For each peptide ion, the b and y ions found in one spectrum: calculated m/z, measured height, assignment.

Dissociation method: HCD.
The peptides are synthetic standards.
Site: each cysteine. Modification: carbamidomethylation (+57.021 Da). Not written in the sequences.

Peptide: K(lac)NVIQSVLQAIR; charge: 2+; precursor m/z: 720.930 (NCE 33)
1027.626 [10000] "y9" / 914.542 [9365] "y8" / 414.235 [8911] "b3" / 315.166 [8394] "b2" / 786.483 [5728] "y7" /
1126.694 [4077] "y10" / 175.119 [2335] "y1" / 600.383 [2163] "y5" / 1240.737 [1594] "y11" / 487.299 [1438] "y4" /
699.451 [1158] "y6" / 359.240 [1133] "y3" / 527.319 [850] "b4" / 288.203 [560] "y2"

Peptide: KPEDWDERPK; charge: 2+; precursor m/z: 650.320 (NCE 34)
1171.538 [10000] "y9" / 586.273 [7715] "y9^2+" / 529.309 [5874] "y4" / 1074.485 [4165] "y8" / 830.416 [3342] "y6" /
945.442 [3271] "y7" / 771.331 [2351] "b6" / 226.155 [1992] "b2" / 644.336 [1293] "y5" / 244.166 [1218] "y2" /
400.267 [1115] "y3" / 1056.474 [1044] "b8" / 470.225 [939] "b4" / 577.267 [772] "b9^2+" / 528.741 [704] "b8^2+" /
147.113 [593] "y1" / 355.198 [570] "b3" / 1153.527 [449] "b9" / 537.746 [443] "y8^2+" / 900.373 [408] "b7" /
656.304 [214] "b5" / 473.225 [135] "y7^2+"

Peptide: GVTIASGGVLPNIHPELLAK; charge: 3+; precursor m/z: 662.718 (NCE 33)
1131.652 [10000] "y10" / 566.330 [5049] "y10^2+" / 670.413 [4229] "y6" / 258.145 [3870] "b3" / 807.472 [1892] "y7" /
157.097 [1677] "b2" / 622.872 [1656] "y11^2+" / 1244.736 [1588] "y11" / 808.462 [1426] "y16^2+" / 147.113 [1071] "y1" /
218.150 [1062] "y2" / 1034.599 [729] "y9" / 772.943 [715] "y15^2+" / 920.556 [639] "y8" / 915.528 [609] "y18^2+" /
331.234 [537] "y3" / 371.229 [503] "b4" / 444.318 [467] "y4" / 672.406 [421] "y12^2+" / 729.427 [357] "y14^2+" /
442.266 [342] "b5" / 517.803 [307] "y9^2+" / 529.298 [202] "b6" / 404.240 [201] "y7^2+" / 573.361 [175] "y5" /
1457.848 [167] "y14" / 1343.805 [142] "y12" / 700.917 [125] "y13^2+" / 1544.880 [118] "y15" / 460.782 [100] "y8^2+"

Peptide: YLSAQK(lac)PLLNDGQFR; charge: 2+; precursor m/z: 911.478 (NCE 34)
1059.558 [10000] "y9" / 507.267 [2424] "y4" / 1259.674 [1772] "y10" / 277.155 [1188] "b2" / 175.119 [976] "y1" /
736.337 [842] "y6" / 364.187 [781] "b3" / 849.421 [773] "y7" / 1387.733 [614] "y11" / 1545.802 [583] "y13" /
962.505 [489] "y8" / 622.294 [369] "y5" / 1458.770 [325] "y12" / 530.283 [295] "y9^2+" / 563.282 [263] "b5" /
763.398 [205] "b6" / 322.187 [184] "y2" / 630.341 [156] "y10^2+" / 435.224 [153] "b4"

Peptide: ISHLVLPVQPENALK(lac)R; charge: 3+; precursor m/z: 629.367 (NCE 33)
899.495 [10000] "y7" / 663.419 [3882] "b6" / 550.335 [3242] "b5" / 673.399 [2068] "y5" / 450.251 [1958] "y7^2+" /
380.739 [1720] "b7^2+" / 175.119 [1277] "y1" / 451.266 [1193] "b4" / 802.442 [1131] "y6" / 338.182 [1025] "b3" /
859.540 [978] "b8" / 559.356 [761] "y4" / 201.123 [619] "b2" / 488.319 [536] "y3" / 375.235 [502] "y2" /
1027.553 [456] "y8" / 760.472 [302] "b7" / 987.599 [226] "b9" / 430.274 [170] "b8^2+" / 1126.621 [118] "y9" /
494.303 [98] "b9^2+"

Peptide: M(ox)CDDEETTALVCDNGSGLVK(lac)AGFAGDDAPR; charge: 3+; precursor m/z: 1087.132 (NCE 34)
905.411 [10000] "y9" / 976.448 [6958] "y10" / 343.209 [6089] "y3" / 701.321 [4685] "y7" / 630.284 [4636] "y6" /
458.236 [3538] "y4" / 272.172 [3306] "y2" / 1176.564 [2781] "y11" / 848.390 [2605] "y8" / 175.119 [1643] "y1" /
573.263 [542] "y5" / 1275.633 [222] "y12"

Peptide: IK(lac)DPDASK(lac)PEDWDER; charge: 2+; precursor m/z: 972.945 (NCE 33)
946.390 [10000] "y7" / 1516.655 [6553] "y12" / 304.162 [4316] "y2" / 175.119 [4143] "y1" / 429.234 [3486] "b3" /
712.351 [3408] "b6" / 605.268 [2886] "y4" / 1304.575 [2673] "y10" / 314.207 [2590] "b2" / 1233.538 [2395] "y9" /
1631.682 [2050] "y13" / 1146.506 [1605] "y8" / 720.295 [825] "y5" / 419.188 [803] "y3" / 758.831 [803] "y12^2+" /
1419.602 [710] "y11" / 1770.771 [690] "b14" / 999.499 [354] "b8" / 799.383 [335] "b7" / 849.337 [302] "y6" /
573.757 [122] "y8^2+" / 641.314 [99] "b5"

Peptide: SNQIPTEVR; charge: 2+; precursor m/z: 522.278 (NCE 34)
601.330 [10000] "y5" / 330.141 [2529] "b3" / 714.414 [1693] "y6" / 202.082 [1465] "b2" / 175.119 [1370] "y1" /
274.187 [1182] "y2" / 842.473 [647] "y7" / 301.169 [540] "y5^2+" / 504.278 [285] "y4" / 443.225 [284] "b4" /
403.230 [85] "y3"

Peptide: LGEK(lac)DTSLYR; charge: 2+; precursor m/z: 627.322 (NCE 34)
754.373 [10000] "y6" / 1140.553 [6494] "y9" / 954.489 [5938] "y7" / 639.346 [5703] "y5" / 538.298 [2422] "y4" /
175.119 [2142] "y1" / 171.113 [1884] "b2" / 1083.532 [1870] "y8" / 338.182 [1752] "y2" / 477.748 [1346] "y7^2+" /
451.266 [1226] "y3" / 300.155 [676] "b3" / 500.271 [428] "b4" / 615.298 [266] "b5" / 542.269 [226] "y8^2+" /
570.780 [183] "y9^2+" / 803.378 [131] "b7"

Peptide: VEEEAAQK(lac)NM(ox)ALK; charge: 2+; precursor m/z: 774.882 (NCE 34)
229.118 [10000] "b2" / 991.524 [7461] "y8" / 792.428 [5566] "y6" / 1062.561 [5176] "y9" / 920.487 [4802] "y7" /
592.312 [4543] "y5" / 358.161 [3477] "b3" / 147.113 [2722] "y1" / 1191.604 [2507] "y10" / 1320.646 [2476] "y11" /
331.234 [1893] "y3" / 478.269 [1674] "y4" / 260.197 [1615] "y2" / 487.203 [1494] "b4" / 757.336 [915] "b7" /
558.241 [773] "b5" / 629.278 [402] "b6" / 460.747 [350] "y7^2+" / 1449.689 [311] "y12" / 496.266 [296] "y8^2+"

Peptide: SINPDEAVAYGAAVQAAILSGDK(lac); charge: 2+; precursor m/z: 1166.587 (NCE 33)
1506.780 [10000] "y15" / 1272.679 [9834] "y13" / 591.298 [9209] "y5" / 1435.743 [8481] "y14" / 478.214 [7363] "y4" /
775.420 [6821] "y7" / 974.515 [5649] "y9" / 846.457 [5596] "y8" / 704.383 [5327] "y6" / 1073.584 [4424] "y10" /
1144.621 [3979] "y11" / 201.123 [3889] "b2" / 391.182 [2979] "y3" / 1215.658 [2898] "y12" / 1605.848 [2810] "y16" /
315.166 [2554] "b3" / 803.428 [2134] "y16^2+" / 727.326 [2063] "b7" / 1676.885 [1960] "y17" / 656.289 [1238] "b6" /
334.161 [1227] "y2" / 897.431 [829] "b9"